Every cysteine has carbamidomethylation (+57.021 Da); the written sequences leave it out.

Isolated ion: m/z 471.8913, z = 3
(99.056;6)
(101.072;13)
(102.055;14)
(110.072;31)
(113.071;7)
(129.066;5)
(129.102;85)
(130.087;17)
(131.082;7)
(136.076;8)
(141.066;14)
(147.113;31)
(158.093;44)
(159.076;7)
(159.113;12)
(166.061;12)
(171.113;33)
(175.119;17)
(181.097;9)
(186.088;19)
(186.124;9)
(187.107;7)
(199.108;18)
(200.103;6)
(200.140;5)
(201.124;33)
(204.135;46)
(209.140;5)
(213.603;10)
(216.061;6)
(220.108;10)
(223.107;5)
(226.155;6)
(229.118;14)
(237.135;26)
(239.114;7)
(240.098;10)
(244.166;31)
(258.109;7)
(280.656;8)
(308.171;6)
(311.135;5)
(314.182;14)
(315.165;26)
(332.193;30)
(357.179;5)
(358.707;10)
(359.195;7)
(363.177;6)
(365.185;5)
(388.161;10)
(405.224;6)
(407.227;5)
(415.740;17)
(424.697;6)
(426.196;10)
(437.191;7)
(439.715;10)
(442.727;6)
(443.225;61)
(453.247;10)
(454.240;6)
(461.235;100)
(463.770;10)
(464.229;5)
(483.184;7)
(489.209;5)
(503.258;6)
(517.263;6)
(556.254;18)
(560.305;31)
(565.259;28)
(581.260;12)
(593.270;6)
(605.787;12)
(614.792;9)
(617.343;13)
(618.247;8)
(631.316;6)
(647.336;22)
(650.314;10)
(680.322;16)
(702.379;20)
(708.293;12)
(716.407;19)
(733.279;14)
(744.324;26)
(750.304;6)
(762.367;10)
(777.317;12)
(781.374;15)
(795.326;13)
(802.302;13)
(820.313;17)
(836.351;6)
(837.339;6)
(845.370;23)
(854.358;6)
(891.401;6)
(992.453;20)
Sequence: NAVHTEDSVEQGK
Assignment confidence: very strong, 99%
Precursor mass error: -0.8 ppm; Matched intensity: 60%; From protein: Asn/thr-rich large protein family protein (Esi_0024_0055, D8LJ44); Location: 174-186; Species: Ectocarpus siliculosus; Residues the ladder does not order: none
Assigned peaks: 147.11 -> y1 | 204.14 -> y2 | 332.19 -> y3 | 461.24 -> y4 | 560.31 -> y5 | 280.66 -> y5++ | 647.34 -> y6 | 762.37 -> y7 | 891.40 -> y8 | 992.45 -> y9 | 565.26 -> y10++ | 614.79 -> y11++ | 650.31 -> y12++ | 186.09 -> b2 | 854.36 -> b8 | 129.10 -> y1-H2O | 130.09 -> y1-NH3 | 186.12 -> y2-H2O | 187.11 -> y2-NH3 | 314.18 -> y3-H2O | 315.17 -> y3-NH3 | 443.23 -> y4-H2O | 556.25 -> y10-H2O++ | 605.79 -> y11-H2O++ | 750.30 -> b7-NH3 | 836.35 -> b8-H2O | 837.34 -> b8-NH3 | 158.09 -> a2 | 171.11 -> internal-AV | 201.12 -> internal-VE-CO | 209.14 -> internal-VH-CO | 229.12 -> internal-VE | 237.14 -> internal-VH | 239.11 -> internal-HT | 240.10 -> internal-EQ-H2O | 258.11 -> internal-EQ | 308.17 -> internal-AVH | 357.18 -> internal-VEQ | 483.18 -> internal-HTED | 101.07 -> immonium Q | 102.06 -> immonium E | 110.07 -> immonium H
Probably co-isolated: PTYSEM[Oxidation]AK [z=2] - 199.11 -> b2 | 365.19 -> y3 | 581.26 -> y5 | 744.32 -> y6 | 845.37 -> y7

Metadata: The sample analysed here came from Ectocarpus siliculosus. The sample: strain: Ec32; material: histones from isolated nuclei; extract: acid-extracted histones, SDS-PAGE gel band, protease digest. Peptides were produced with trypsin as the protease. Precursors were fragmented using HCD; instrument: Q Exactive HF-X.